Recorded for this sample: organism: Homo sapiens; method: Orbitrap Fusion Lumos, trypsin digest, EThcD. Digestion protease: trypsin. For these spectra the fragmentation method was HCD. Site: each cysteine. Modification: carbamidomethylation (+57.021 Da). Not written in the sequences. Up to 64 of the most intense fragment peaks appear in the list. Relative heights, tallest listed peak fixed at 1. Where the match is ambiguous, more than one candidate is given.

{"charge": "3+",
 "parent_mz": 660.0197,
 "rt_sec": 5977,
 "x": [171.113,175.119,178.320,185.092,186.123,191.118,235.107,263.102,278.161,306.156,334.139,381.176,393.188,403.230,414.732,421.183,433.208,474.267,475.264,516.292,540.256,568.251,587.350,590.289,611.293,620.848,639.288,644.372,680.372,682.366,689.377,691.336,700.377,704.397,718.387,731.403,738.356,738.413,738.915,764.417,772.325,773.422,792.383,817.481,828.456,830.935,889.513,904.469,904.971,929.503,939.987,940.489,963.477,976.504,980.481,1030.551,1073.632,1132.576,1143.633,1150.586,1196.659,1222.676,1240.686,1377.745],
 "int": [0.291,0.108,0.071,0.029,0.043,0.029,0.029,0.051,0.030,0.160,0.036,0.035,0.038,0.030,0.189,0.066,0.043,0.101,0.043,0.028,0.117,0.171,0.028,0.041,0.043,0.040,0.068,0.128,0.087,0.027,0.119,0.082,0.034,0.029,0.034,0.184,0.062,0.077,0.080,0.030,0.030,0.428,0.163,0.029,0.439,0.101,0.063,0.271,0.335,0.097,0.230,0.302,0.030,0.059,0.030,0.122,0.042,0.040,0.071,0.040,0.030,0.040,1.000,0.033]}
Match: VAFDPAHPLTTPSGLAIDR, probability 99%
Elemental formula: C89H140N24O27
Calculated monoisotopic mass: 1977.0320 Da
Error: +2.7 ppm
Stretches of unproven order: P5-A6, I17-D18
Marked peaks: b2 (171.11), y1 (175.12), PS internal (185.09), FD-CO internal (235.11), FD internal (263.10), PAH internal (306.16), AFD internal (334.14), y3 (403.23), y8++ (414.73), DPAH internal (421.18), b4 (433.21), y4 (474.27), PAHPL internal (516.29), y5 (587.35), y12++ (620.85), y6 (644.37), y13-H2O++ (680.37), y13++ (689.38), y7 (731.40), b7 (738.36), y15-H2O++ (764.42), y15++ (773.42), y8 (828.46), y16++ (830.94), y17++ (904.47), y17++ isotope (904.97), y9 (929.50), y18++ (939.99), y18++ isotope (940.49), y10 (1030.55), b11-H2O (1132.58), y11 (1143.63), b11 (1150.59), y12-H2O (1222.68), y12 (1240.69), y13 (1377.75)